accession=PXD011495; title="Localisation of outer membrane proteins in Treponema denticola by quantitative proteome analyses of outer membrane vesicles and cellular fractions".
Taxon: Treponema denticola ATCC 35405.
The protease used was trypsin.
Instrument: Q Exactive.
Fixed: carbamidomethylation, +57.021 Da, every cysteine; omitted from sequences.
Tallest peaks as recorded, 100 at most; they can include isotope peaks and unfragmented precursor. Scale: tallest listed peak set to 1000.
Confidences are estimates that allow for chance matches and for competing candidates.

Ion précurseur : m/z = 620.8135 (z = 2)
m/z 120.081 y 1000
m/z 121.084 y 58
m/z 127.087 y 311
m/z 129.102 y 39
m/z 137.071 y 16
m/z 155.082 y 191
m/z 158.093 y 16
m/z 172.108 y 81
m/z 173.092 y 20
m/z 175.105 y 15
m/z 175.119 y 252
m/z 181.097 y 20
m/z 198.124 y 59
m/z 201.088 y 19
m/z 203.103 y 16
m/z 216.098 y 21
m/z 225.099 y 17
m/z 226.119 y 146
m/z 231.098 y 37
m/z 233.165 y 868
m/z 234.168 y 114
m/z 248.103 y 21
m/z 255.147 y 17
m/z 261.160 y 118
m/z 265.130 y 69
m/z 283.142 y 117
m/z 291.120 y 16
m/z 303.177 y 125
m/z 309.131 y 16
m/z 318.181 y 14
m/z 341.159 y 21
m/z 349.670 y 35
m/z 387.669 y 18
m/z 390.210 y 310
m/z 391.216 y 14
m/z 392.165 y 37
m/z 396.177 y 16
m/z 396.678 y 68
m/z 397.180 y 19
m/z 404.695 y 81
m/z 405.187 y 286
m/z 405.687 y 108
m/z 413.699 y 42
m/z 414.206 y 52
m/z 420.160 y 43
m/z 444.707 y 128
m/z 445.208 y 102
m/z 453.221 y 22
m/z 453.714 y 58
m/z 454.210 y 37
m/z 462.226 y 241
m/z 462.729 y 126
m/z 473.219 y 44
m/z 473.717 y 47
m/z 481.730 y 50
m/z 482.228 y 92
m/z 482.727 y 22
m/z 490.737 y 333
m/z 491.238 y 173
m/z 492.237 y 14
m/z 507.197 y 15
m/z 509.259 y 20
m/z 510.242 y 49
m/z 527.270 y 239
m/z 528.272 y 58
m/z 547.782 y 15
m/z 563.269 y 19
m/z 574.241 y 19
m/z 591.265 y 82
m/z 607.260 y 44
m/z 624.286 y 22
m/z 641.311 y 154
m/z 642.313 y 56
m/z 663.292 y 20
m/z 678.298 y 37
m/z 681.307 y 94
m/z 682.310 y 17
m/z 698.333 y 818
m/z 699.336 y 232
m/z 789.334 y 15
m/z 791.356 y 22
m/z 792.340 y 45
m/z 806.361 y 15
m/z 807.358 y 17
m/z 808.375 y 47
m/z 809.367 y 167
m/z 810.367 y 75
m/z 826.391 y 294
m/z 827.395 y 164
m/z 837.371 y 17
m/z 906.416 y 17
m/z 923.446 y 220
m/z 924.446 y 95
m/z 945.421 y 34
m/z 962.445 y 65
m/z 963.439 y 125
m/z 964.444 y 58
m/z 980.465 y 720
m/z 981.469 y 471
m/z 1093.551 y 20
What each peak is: imm F = 120.08, a2+ = 233.17, y6+ = 698.33, y9+ = 980.47, y9+ isotope = 981.47, y9++ = 490.74, internal GP-CO = 127.09, y3+ = 390.21, y7+ = 826.39, y7-NH3++ = 405.19, y1+ = 175.12, y8++ = 462.23, y4+ = 527.27, y6+ isotope = 699.34, y8+ = 923.45, internal GP = 155.08, y9++ isotope = 491.24, y7-NH3+ = 809.37, y7+ isotope = 827.40, y5+ = 641.31, internal PQ = 226.12, y8++ isotope = 462.73, y9-NH3+ = 963.44, y2+ = 303.18, b2+ = 261.16, internal GPQ = 283.14, a2+ isotope = 234.17, y7-NH3++ isotope = 405.69, y8+ isotope = 924.45, y6-NH3+ = 681.31, y9-NH3++ = 482.23, y7-H2O++ = 404.70, y7-NH3+ isotope = 810.37, internal PQ-CO = 198.12, y9-NH3+ isotope = 964.44, y4+ isotope = 528.27, y8-NH3++ = 453.71, imm F isotope = 121.08, y5+ isotope = 642.31, y9-H2O++ = 481.73, y4-NH3+ = 510.24, y7-H2O+ = 808.38, y7++ = 413.70, y6++ = 349.67, y8-H2O++ = 453.22, y9-NH3++ isotope = 482.73, y5-NH3+ = 624.29, y6-NH3++ = 341.16, internal SQ = 216.10, y10+ = 1093.55, y4-H2O+ = 509.26, internal PQGN = 397.18, internal HS = 225.10, y6-NH3+ isotope = 682.31, y8-NH3+ = 906.42, y1-NH3+ = 158.09, internal GNH = 309.13, y3+ isotope = 391.22, b3+ = 318.18
Leading candidate: FIGPQGNHSQR (very strong)
Mods: none; Calculated mass: 1239.6109 Da; Bond coverage: 10 of 10; Source protein: Oligopeptide/dipeptide ABC transporter, periplasmic peptide-binding protein, putative (TDE_0985, Q73P15); Precursor neutral mass: 1239.612 Da; Order not fixed by the main ion series: none